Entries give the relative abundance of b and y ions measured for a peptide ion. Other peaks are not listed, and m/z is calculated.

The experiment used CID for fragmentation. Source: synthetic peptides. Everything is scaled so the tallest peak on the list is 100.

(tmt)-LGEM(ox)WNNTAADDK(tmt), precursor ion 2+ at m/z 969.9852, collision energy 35
376.276 (100) <y1+>
491.303 (75) <y2+>
529.318 (38) <b3+>
606.330 (12) <y3+>
677.367 (25) <y4+>
748.404 (25) <y5+>
849.452 (12) <y6+>
1077.537 (12) <y8+>
1263.617 (25) <y9+>
1448.668 (38) <b11+>
1563.695 (25) <b12+>

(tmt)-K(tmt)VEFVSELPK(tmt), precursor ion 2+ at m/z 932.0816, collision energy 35
376.276 (18) <y1+>
473.328 (100) <y2+>
531.342 (5) <b5++>
574.858 (6) <b6++>
586.413 (26) <y3+>
587.428 (34) <b1+>
639.379 (21) <b7++>
686.497 (14) <b2+>
695.921 (14) <b8++>
715.455 (5) <y4+>
744.447 (3) <b9++>
802.487 (22) <y5+>
815.539 (27) <b3+>
901.556 (13) <y6+>
962.608 (20) <b4+>
1048.624 (17) <y7+>
1061.676 (27) <b5+>
1148.708 (9) <b6+>
1177.667 (12) <y8+>
1276.735 (20) <y9+>
1277.751 (67) <b7+>
1390.835 (75) <b8+>
1487.887 (2) <b9+>

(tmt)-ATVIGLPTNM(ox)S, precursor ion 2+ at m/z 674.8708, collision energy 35
253.085 (1) <y2+>
367.128 (1) <y3+>
402.255 (1) <b2+>
501.323 (6) <b3+>
565.229 (92) <y5+>
614.407 (16) <b4+>
678.313 (2) <y6+>
735.334 (11) <y7+>
784.513 (100) <b6+>
848.418 (5) <y8+>
947.487 (1) <y9+>
982.613 (2) <b8+>
1096.656 (3) <b9+>

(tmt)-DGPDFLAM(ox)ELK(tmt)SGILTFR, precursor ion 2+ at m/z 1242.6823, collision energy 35
614.298 (21) <b4+>
793.457 (5) <y7+>
874.451 (5) <b6+>
936.037 (21) <y14++>
1070.587 (100) <y17++>
1082.092 (11) <b16++>
1150.715 (5) <y8+>
1221.566 (16) <b9+>
1263.799 (11) <y9+>
1871.066 (16) <y14+>

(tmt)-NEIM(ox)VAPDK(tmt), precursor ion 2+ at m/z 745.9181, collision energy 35
376.276 (100) <y1+>
473.256 (44) <b2+>
586.340 (33) <b3+>
588.355 (78) <y3+>
659.393 (44) <y4+>
733.375 (11) <b4+>
758.461 (11) <y5+>
832.444 (22) <b5+>
903.481 (44) <b6+>
905.496 (22) <y6+>
1018.580 (11) <y7+>
1115.560 (56) <b8+>

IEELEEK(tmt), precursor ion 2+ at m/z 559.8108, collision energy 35
243.134 (34) <b2+>
372.177 (38) <b3+>
374.226 (2) <y4++>
376.276 (92) <y1+>
438.747 (30) <y5++>
485.261 (45) <b4+>
503.269 (12) <y6++>
505.318 (100) <y2+>
614.303 (42) <b5+>
634.361 (81) <y3+>
743.346 (29) <b6+>
747.445 (35) <y4+>
876.488 (37) <y5+>

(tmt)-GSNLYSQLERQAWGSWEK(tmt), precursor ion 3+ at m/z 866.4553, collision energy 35
287.192 (1) <b1+>
346.202 (1) <y3++>
374.224 (1) <b2+>
376.276 (17) <y1+>
488.267 (8) <b3+>
505.318 (7) <y2+>
601.351 (13) <b4+>
688.867 (39) <y9++>
691.398 (9) <y3+>
753.399 (13) <b11++>
764.414 (16) <b5+>
778.430 (10) <y4+>
788.918 (11) <b12++>
809.931 (5) <y11++>
835.451 (30) <y5+>
851.446 (8) <b6+>
873.960 (1) <y12++>
881.957 (8) <b13++>
910.468 (7) <b14++>
917.476 (9) <y13++>
953.984 (9) <b15++>
979.505 (11) <b7+>
999.008 (7) <y14++>
1021.530 (16) <y6+>
1047.024 (4) <b16++>
1055.550 (6) <y15++>
1092.568 (16) <y7+>
1111.545 (28) <b17++>
1112.571 (13) <y16++>
1156.087 (6) <y17++>
1220.626 (61) <y8+>
1221.631 (100) <b9+>
1376.727 (2) <y9+>
1377.732 (2) <b10+>
1505.770 (1) <y10+>
1576.828 (2) <b12+>
1762.907 (1) <b13+>

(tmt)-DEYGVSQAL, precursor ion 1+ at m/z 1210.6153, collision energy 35
345.197 (5) <b1+>
474.240 (19) <b2+>
637.303 (27) <b3+>
694.325 (54) <b4+>
737.383 (2) <y7+>
793.393 (82) <b5+>
866.425 (2) <y8+>
880.425 (36) <b6+>
1008.484 (77) <b7+>
1079.521 (100) <b8+>

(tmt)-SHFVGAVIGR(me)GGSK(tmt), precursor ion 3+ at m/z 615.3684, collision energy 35
188.642 (2) <y1++>
232.158 (1) <y2++>
260.668 (1) <y3++>
289.179 (7) <y4++>
301.168 (11) <b3++>
317.202 (22) <b1+>
350.703 (10) <b4++>
374.237 (3) <y5++>
376.276 (14) <y1+>
379.213 (68) <b5++>
402.748 (5) <y6++>
414.732 (93) <b6++>
454.261 (28) <b2+>
459.290 (11) <y7++>
463.308 (10) <y2+>
464.266 (47) <b7++>
508.824 (12) <y8++>
520.329 (31) <y3+>
544.343 (17) <y9++>
549.319 (18) <b9++>
572.854 (92) <y10++>
577.351 (99) <y4+>
601.330 (59) <b3+>
622.388 (25) <y11++>
634.377 (17) <b10++>
662.888 (6) <b11++>
691.399 (7) <b12++>
695.922 (100) <y12++>
700.398 (31) <b4+>
734.915 (3) <b13++>
747.467 (7) <y5+>
757.419 (17) <b5+>
764.451 (66) <y13++>
804.489 (8) <y6+>
828.457 (43) <b6+>
917.573 (4) <y7+>
927.525 (26) <b7+>
1016.641 (4) <y8+>
1040.609 (18) <b8+>
1087.678 (3) <y9+>
1097.630 (10) <b9+>
1144.700 (11) <y10+>
1243.768 (4) <y11+>
1390.837 (2) <y12+>

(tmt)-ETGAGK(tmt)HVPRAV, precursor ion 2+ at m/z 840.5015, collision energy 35
345.224 (2) <y3+>
359.213 (18) <b1+>
442.277 (53) <y4+>
460.260 (6) <b2+>
501.803 (2) <b6++>
517.282 (7) <b3+>
518.335 (3) <y7++>
541.346 (19) <y5+>
546.846 (7) <y8++>
570.332 (51) <b7++>
582.364 (5) <y9++>
588.319 (10) <b4+>
610.875 (14) <y10++>
619.867 (64) <b8++>
645.341 (6) <b5+>
661.399 (100) <y11++>
668.393 (4) <b9++>
678.405 (23) <y6+>
746.443 (66) <b10++>
781.962 (55) <b11++>
1002.598 (21) <b6+>
1035.662 (7) <y7+>
1092.684 (21) <y8+>
1139.657 (46) <b7+>
1163.721 (7) <y9+>
1220.743 (23) <y10+>
1238.726 (73) <b8+>
1321.790 (34) <y11+>
1335.779 (1) <b9+>